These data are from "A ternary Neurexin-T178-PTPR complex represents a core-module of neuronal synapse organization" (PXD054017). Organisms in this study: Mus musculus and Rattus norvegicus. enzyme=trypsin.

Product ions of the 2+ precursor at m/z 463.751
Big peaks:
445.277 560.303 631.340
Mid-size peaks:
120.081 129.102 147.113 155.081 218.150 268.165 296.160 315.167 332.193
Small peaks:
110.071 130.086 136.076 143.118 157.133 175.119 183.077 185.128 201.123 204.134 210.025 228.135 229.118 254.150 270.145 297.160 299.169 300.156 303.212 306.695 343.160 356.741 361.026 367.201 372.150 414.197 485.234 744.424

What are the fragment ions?
129.102 y1-18; 130.086 y1-17; 147.113 y1; 155.081 a2; 157.133 internal AL-28; 183.077 b2; 185.128 internal AL; 204.134 y2; 268.165 a3; 296.160 b3; 299.169 internal LQG; 300.156 internal LGE; 315.167 y3-17; 332.193 y3; 445.277 y4; 631.340 y6; 744.424 y7

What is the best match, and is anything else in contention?
[-17.0265]-QALGELQGK
Conf.: 0.99